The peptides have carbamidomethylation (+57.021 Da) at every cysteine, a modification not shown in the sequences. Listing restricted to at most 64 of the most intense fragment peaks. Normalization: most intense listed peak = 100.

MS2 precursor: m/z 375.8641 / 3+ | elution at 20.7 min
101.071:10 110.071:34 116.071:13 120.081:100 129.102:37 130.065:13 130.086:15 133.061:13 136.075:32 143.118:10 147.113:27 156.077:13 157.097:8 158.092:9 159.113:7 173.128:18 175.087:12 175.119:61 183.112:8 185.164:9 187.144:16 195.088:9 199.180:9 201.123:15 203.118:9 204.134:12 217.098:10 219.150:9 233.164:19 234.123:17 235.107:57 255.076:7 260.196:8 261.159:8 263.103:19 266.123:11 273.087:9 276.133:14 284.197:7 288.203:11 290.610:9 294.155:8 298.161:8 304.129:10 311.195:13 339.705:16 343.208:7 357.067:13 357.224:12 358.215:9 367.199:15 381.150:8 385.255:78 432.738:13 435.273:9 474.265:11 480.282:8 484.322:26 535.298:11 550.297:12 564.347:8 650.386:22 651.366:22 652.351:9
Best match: NFDAGHVPLR
Confidence: 99%
Could also be: none close
Modified residues: none; Chemical formula: C50H76N16O14; Calculated monoisotopic mass: 1124.5727 Da; Precursor mass error: -2.0 ppm; Matched intensity: 37%; Bonds covered: 7 of 9; Observed mass: 1124.570 Da
Fragment matches: {"110.071": "Imm-H", "120.081": "Imm-F", "158.092": "y1-NH3+", "175.119": "y1+", "234.123": "a2+", "266.123": "internal AGH", "288.203": "y2+", "294.155": "internal GHV", "311.195": "y5++", "339.705": "y6++", "381.150": "internal DAGH", "385.255": "y3+", "432.738": "y8++", "484.322": "y4+"}

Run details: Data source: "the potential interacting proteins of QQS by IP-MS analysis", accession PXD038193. Taxonomy: Arabidopsis thaliana. The study looks for proteins that interact with QQS in Arabidopsis anthers at flower stages 12-15. Anthers from plants overexpressing tagged QQS (35S:QQS-Flag or 35S:QQS-GFP) and from wild type were immunoprecipitated with anti-FLAG or anti-GFP and analysed by MS. Wild type serves as the background control for each tag. Anthers at flower stages 12-15 were collected; proteins were immunoprecipitated via the FLAG or GFP tag and analysed by LC-MS/MS on an LTQ instrument. Sample conditions: material: anthers; time: flower stage 12-15; genotype: QQS overexpression (35S:QQS-GFP); extract: anti-GFP immunoprecipitation. Proteins were subjected to digestion with trypsin. The instrument was LTQ, and the fragmentation method was HCD.